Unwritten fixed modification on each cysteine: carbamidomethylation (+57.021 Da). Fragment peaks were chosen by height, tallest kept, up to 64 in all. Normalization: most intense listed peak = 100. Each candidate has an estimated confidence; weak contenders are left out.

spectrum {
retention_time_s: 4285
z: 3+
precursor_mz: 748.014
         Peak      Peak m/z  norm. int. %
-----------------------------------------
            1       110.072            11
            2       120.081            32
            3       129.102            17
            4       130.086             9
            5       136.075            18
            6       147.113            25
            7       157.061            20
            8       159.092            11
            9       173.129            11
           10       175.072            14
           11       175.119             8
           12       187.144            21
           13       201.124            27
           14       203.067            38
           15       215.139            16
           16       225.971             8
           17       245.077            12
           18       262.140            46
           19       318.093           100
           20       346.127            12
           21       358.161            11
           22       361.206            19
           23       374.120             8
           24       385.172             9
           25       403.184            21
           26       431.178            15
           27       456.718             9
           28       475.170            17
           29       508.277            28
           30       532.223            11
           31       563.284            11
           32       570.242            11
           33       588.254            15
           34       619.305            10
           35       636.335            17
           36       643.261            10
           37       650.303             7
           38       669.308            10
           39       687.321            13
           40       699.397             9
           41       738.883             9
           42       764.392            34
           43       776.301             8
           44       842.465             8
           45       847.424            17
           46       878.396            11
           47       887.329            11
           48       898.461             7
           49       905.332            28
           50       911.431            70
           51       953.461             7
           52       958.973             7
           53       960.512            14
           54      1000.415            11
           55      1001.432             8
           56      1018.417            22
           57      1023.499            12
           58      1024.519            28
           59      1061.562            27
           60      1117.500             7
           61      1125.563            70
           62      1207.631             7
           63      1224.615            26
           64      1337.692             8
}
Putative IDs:
1. SDDITEDELVTLM[Oxidation]QQFVDK - 90%
Modified residues: oxidation on M13
Molecular formula: C95H152N22O38S
Calculated monoisotopic mass: 2241.0359 Da
Backbone bonds with an ion: 16 of 18
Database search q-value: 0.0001
Observed mass: 2241.020 Da
Order not shown by the fragments: S1-D2, E6-D7
Fragment matches: {"318.093": "b3", "911.431": "y7", "1125.563": "y9", "262.140": "y2", "203.067": "b2", "764.392": "y6", "120.081": "F immonium", "905.332": "b8", "1024.519": "y8", "508.277": "y4", "201.124": "int. VT", "1061.562": "y9-CH4SO", "1224.615": "y10", "147.113": "y1", "1018.417": "b9", "187.144": "int. IT-CO", "403.184": "a4", "361.206": "y3", "129.102": "y1-H2O", "636.335": "y5", "475.170": "int. TEDE", "215.139": "int. IT", "431.178": "b4", "175.072": "a2", "960.512": "y8-CH4SO", "245.077": "int. ED", "346.127": "int. TED", "563.284": "y9^2+", "173.129": "int. VT-CO", "887.329": "b8-H2O", "358.161": "int. DEL", "532.223": "b5", "1000.415": "b9-H2O", "643.261": "b6-H2O", "619.305": "y5-NH3", "130.086": "y1-NH3", "776.301": "b7", "374.120": "int. EDE", "1117.500": "b10"}

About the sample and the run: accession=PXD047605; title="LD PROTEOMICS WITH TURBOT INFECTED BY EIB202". Material from Scophthalmus maximus was analysed. Recorded for this sample: material: liver lipid droplets; time: 48 hours post-injection; treatment: PBS injection (control). Enzymatic digestion was performed using trypsin. For these measurements the instrument was Q Exactive HF and fragmentation was done by HCD.